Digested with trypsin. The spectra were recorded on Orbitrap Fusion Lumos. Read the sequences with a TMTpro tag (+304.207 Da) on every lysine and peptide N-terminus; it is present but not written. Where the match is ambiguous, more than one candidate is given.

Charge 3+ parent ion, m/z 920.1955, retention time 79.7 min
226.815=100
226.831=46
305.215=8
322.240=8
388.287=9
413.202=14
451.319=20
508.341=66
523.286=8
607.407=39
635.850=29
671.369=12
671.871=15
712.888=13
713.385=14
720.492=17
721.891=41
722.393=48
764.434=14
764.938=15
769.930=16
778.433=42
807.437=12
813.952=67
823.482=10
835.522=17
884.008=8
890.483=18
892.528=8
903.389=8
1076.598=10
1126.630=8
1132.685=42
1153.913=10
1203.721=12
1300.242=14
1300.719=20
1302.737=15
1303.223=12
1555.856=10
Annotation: 451.319 y1 +K | 508.341 y2 +G | 607.407 y3 +V | 720.492 y4 +L | 835.522 y5 +D | 1132.685 y8 +PSL | 1203.721 y9 +A | 523.286 b1 +W(diox) | 635.850 b5++ | 671.369 b6++ +A | 721.891 b7++ +T | 1555.856 b8 +L | 778.433 b8++ | 813.952 b9++ +A | 1076.598 b14++ | 712.888 b7-H2O++ | 713.385 b7-NH3++ | 413.202 PSLD internal | 305.215 intact tag | 671.871 b6++ isotope | 722.393 b7++ isotope
Candidate sequences:
* W(diox)KEGEATLAPSLDLVGK - 90%
Modified residues: dioxidation on W1
Elemental formula: C106[13C]21H207N23[15N]6O37
Theoretical neutral mass: 2757.5734 Da
Error: -3.2 ppm
Share of listed intensity explained: 61%
Cleavages seen: 11 of 16
Observed mass: 2757.565 Da